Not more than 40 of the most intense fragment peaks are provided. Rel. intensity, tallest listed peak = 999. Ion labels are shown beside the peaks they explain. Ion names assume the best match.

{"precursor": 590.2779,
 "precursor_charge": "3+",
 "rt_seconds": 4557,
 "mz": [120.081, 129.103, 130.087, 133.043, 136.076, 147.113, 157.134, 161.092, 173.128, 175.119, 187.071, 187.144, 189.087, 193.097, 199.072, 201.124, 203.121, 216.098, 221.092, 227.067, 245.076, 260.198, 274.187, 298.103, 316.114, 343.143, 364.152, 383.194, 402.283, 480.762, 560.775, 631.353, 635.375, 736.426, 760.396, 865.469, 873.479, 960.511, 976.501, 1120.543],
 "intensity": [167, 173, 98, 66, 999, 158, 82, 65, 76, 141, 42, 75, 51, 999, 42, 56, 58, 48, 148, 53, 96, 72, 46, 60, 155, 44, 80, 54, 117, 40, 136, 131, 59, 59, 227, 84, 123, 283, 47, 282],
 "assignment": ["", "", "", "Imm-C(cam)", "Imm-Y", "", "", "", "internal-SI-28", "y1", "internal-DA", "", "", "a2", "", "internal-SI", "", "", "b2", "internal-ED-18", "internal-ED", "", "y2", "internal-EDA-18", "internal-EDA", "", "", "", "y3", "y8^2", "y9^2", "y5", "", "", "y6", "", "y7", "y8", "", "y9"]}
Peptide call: GYEDAIC(+57.02)SIENDKVR
Confidence in the match: confident, 99%
Mods: carbamidomethylation on C7; Calculated monoisotopic mass: 1767.8098 Da; Mass error: +1.2 ppm; Share of listed intensity explained: 74%; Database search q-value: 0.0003

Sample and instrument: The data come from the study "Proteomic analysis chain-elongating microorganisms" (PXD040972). Conditions of this sample: organism: Clostridium kluyveri-dominated enrichment culture; material: cell pellet; medium: mineral medium. Digest: trypsin. Which instrument and fragmentation? Q Exactive and HCD.